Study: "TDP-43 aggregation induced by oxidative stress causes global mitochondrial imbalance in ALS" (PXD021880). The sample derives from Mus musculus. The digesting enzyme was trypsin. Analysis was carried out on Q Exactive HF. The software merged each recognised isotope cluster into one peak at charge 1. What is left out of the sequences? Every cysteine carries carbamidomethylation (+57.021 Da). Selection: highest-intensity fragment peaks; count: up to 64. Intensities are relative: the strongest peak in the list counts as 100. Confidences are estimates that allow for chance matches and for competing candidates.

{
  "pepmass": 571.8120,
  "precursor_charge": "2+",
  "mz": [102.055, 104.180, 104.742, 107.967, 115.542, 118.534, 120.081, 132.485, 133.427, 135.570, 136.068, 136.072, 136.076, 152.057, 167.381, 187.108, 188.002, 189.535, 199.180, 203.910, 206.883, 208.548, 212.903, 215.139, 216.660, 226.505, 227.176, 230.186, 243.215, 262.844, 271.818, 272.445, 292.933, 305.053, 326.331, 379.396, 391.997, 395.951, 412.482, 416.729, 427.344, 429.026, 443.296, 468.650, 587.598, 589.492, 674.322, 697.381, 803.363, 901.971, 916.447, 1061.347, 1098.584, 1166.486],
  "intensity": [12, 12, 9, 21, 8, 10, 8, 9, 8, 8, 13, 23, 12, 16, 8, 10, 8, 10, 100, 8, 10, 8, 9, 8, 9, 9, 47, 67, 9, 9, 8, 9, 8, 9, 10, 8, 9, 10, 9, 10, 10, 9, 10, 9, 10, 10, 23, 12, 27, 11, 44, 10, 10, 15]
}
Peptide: LLLEEQQNR
Confidence in the match: 0.90
Also possible: -
PTMs: none | Chemical formula: C48H83N15O17 | Precursor error: +0.3 ppm | Matched intensity: 32% | Precursor neutral mass: 1141.609 Da
Peaks accounted for:
- immonium E, 102.055
- a2, 199.180
- b2, 227.176
- y5, 674.322
- y6, 803.363
- y7, 916.447